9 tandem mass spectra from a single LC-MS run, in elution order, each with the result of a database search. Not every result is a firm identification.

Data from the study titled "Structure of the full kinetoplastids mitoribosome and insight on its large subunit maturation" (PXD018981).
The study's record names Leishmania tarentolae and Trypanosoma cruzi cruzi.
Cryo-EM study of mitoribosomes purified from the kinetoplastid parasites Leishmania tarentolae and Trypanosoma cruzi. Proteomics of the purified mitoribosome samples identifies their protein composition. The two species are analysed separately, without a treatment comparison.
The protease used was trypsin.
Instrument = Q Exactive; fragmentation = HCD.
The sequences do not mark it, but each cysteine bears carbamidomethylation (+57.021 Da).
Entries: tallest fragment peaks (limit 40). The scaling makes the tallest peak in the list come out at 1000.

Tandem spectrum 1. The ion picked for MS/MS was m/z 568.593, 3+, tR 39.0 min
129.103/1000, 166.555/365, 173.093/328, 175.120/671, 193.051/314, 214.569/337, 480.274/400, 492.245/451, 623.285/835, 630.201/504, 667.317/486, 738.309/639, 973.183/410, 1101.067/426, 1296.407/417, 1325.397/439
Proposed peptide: KASHNEVAEDMTSER 0.90
Molecular formula: C67H110N22O28S; Cleavages seen: 5 of 14; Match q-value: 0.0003
Identified fragments:
y1 175.12
y4 492.25
y5 623.29
y6 738.31
b6 667.32

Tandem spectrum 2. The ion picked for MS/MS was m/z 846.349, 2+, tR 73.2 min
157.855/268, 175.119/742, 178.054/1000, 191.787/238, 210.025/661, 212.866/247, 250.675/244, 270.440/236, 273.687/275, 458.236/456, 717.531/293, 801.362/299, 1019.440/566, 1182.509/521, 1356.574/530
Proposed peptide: STM[Oxidation]SSYSMEDVGPER 0.90
Molecular formula: C67H106N18O29S2; Cleavages seen: 5 of 14; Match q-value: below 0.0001
Identified fragments:
y1 175.12
y4 458.24
y9 1019.44
y10 1182.51
y12 1356.57

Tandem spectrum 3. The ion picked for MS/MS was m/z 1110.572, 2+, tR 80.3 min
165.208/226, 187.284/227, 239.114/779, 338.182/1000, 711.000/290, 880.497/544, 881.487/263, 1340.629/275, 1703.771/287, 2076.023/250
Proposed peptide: THVLEDNTVSMIPKHELEK 0.60
Identified fragments:
y7 880.50
b2 239.11
b3 338.18
b12 1340.63

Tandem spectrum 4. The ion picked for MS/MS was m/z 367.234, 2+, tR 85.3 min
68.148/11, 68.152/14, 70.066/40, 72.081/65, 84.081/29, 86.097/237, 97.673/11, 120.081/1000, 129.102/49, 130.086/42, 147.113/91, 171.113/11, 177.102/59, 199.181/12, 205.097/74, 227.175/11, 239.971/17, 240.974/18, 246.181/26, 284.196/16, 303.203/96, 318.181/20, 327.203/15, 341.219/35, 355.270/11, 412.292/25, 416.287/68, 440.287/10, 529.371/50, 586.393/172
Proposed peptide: FGLIGVK 0.99
Molecular formula: C36H60N8O8; Cleavages seen: 6 of 6; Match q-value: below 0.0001
Identified fragments:
y1 147.11
y2 246.18
y3 303.20
y4 416.29
y5 529.37
y6 586.39
b2 205.10
b3 318.18
y1-H2O 129.10
y1-NH3 130.09
a2 177.10
internal-GL 171.11
internal-LI-CO 199.18
internal-LI 227.18
internal-GLI 284.20
internal-GLIG 341.22
immonium V 72.08
immonium K-NH3 84.08
immonium L/I 86.10
immonium F 120.08

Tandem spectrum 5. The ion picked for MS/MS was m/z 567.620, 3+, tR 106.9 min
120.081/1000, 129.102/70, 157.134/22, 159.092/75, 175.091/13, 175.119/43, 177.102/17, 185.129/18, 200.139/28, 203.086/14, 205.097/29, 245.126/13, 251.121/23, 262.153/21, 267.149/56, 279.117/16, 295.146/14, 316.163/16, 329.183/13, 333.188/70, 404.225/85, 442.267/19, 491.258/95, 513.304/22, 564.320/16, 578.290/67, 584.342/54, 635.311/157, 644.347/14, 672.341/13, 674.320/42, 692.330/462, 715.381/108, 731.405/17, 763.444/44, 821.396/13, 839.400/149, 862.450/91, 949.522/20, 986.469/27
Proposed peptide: AKELAAMFFGGSSAASR 0.99
Molecular formula: C74H117N21O23S; Cleavages seen: 15 of 16; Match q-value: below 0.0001
Identified fragments:
y1 175.12
y2 262.15
y3 333.19
y4 404.23
y5 491.26
y6 578.29
y7 635.31
y8 692.33
y9 839.40
y10 986.47
b2 200.14
b3 329.18
b4 442.27
b5 513.30
b6 584.34
b7 715.38
b8 862.45
y2-NH3 245.13
y3-NH3 316.16
y8-H2O 674.32
y9-H2O 821.40
internal-LA-CO 157.13
internal-AM-CO 175.09
internal-FG-CO 177.10
internal-LA 185.13
internal-AM 203.09
internal-FG 205.10
internal-MF-CO 251.12
internal-FF-CO 267.15
internal-MF 279.12
internal-FF 295.15
immonium F 120.08

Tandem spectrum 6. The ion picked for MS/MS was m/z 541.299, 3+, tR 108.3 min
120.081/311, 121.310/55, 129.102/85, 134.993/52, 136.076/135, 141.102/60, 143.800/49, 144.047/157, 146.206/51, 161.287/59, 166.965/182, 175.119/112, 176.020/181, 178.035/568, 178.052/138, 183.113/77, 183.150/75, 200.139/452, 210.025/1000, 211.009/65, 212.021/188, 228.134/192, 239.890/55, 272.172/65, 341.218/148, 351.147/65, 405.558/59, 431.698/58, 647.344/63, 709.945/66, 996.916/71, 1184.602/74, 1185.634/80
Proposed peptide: NLLPPFGHVLQGSSR 0.90
Molecular formula: C73H116N22O20; Cleavages seen: 4 of 14; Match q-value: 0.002
Identified fragments:
y1 175.12
y6 647.34
b2 228.13
b3 341.22
a2 200.14
immonium F 120.08

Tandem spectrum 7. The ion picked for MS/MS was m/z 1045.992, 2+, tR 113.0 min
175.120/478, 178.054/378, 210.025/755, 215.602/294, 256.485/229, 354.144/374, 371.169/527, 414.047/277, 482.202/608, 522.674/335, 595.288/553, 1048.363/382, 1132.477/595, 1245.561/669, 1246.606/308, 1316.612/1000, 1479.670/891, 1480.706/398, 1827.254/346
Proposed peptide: QQNQLYALDNMSIEMHR 0.90
Molecular formula: C87H139N27O29S2; Cleavages seen: 6 of 16; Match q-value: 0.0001
Identified fragments:
y1 175.12
y9 1132.48
y10 1245.56
y11 1316.61
y12 1479.67
b3 371.17
b3-NH3 354.14
b4-NH3 482.20
b5-NH3 595.29

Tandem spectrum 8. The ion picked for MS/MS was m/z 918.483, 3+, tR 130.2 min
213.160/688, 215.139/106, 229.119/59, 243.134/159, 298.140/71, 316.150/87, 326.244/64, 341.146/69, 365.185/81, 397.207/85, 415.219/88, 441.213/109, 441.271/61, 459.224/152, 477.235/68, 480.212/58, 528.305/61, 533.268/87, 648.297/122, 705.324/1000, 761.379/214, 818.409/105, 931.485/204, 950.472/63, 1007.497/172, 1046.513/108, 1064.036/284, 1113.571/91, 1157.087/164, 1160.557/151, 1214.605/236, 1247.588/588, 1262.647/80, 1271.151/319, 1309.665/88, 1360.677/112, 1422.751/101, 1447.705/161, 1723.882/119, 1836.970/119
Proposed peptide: LVLDSVLNNETSRPIFHIPQDMSK 0.90
Molecular formula: C121H197N33O38S; Cleavages seen: 11 of 23; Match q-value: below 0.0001
Identified fragments:
y3 365.19
y4 480.21
y6 705.32
y7 818.41
y16++ 950.47
y17++ 1007.50
y18++ 1064.04
y19++ 1113.57
y20++ 1157.09
y21++ 1214.61
y22++ 1271.15
b2 213.16
b3 326.24
b4 441.27
b5 528.31
internal-LD 229.12
internal-LDS-H2O 298.14
internal-LDS 316.15
internal-PQD 341.15
internal-VLDS 415.22

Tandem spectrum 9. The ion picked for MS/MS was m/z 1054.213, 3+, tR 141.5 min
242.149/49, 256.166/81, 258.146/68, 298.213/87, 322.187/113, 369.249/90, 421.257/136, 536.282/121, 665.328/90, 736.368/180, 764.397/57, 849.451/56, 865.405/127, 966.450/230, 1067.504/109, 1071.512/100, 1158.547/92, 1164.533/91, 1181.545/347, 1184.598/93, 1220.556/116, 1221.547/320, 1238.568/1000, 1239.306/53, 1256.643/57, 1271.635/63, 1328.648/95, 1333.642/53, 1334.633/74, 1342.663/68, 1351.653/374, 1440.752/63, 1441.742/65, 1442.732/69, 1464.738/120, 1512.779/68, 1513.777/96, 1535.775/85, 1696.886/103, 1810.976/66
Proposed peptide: GISPTASTYDHVVLALALIGNTTEAEDVFR 0.99
Molecular formula: C140H222N36O47; Cleavages seen: 17 of 29; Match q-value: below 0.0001
Identified fragments:
y2 322.19
y3 421.26
y4 536.28
y5 665.33
y6 736.37
y7 865.41
y8 966.45
y9 1067.50
y10 1181.55
y11 1238.57
y12 1351.65
y13 1464.74
y14 1535.78
b3 258.15
b13 1328.65
b14 1441.74
b15 1512.78
b17 1696.89
y10-NH3 1164.53
y11-H2O 1220.56
y11-NH3 1221.55
y12-H2O 1333.64
y12-NH3 1334.63
internal-ALA 256.17
internal-LAL 298.21
internal-LALA 369.25
b15 M+1 1513.78